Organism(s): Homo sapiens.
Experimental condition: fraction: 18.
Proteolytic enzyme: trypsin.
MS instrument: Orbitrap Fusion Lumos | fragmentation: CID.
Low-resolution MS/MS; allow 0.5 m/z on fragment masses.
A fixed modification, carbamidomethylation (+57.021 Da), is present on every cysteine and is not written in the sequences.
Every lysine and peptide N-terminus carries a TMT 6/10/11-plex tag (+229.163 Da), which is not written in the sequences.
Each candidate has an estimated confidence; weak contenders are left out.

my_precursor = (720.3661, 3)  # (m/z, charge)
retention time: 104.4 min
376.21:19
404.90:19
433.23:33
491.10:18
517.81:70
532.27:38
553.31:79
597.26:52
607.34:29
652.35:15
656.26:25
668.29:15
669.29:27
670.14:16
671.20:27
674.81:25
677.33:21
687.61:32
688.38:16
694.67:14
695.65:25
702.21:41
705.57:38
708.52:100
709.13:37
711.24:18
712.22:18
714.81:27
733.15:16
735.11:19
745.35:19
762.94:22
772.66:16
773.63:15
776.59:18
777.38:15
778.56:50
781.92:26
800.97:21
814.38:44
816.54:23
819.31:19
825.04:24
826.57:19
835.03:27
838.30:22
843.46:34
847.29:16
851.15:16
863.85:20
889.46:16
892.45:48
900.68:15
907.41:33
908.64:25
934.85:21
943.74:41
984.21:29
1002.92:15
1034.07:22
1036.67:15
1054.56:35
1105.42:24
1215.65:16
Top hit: YGM[Oxidation]PPQDAFTTQW[Trp->Kynurenin]LVR (low, 40%)
Precursor neutral mass: 2158.076 Da
Labelled peaks:
376.21:19 unknown
404.90:19 unknown
433.23:33 unknown
491.10:18 unknown
517.81:70 unknown
532.27:38 unknown
553.31:79 b8++
597.26:52 b3+
607.34:29 unknown
652.35:15 unknown
656.26:25 unknown
668.29:15 unknown
669.29:27 unknown
670.14:16 unknown
671.20:27 unknown
674.81:25 unknown
677.33:21 b10++
687.61:32 unknown
688.38:16 unknown
694.67:14 unknown
695.65:25 unknown
702.21:41 unknown
705.57:38 y5+
708.52:100 unknown
709.13:37 unknown
711.24:18 unknown
712.22:18 unknown
714.81:27 unknown
733.15:16 unknown
735.11:19 unknown
745.35:19 unknown
762.94:22 unknown
772.66:16 unknown
773.63:15 unknown
776.59:18 unknown
777.38:15 unknown
778.56:50 unknown
781.92:26 y13++
800.97:21 unknown
814.38:44 unknown
816.54:23 unknown
819.31:19 unknown
825.04:24 unknown
826.57:19 unknown
835.03:27 unknown
838.30:22 unknown
843.46:34 unknown
847.29:16 unknown
851.15:16 unknown
863.85:20 unknown
889.46:16 y7-H2O+
892.45:48 unknown
900.68:15 unknown
907.41:33 y7+
908.64:25 unknown
934.85:21 unknown
943.74:41 b14++
984.21:29 b15-H2O++
1002.92:15 unknown
1034.07:22 unknown
1036.67:15 unknown
1054.56:35 y8+
1105.42:24 b8+
1215.65:16 unknown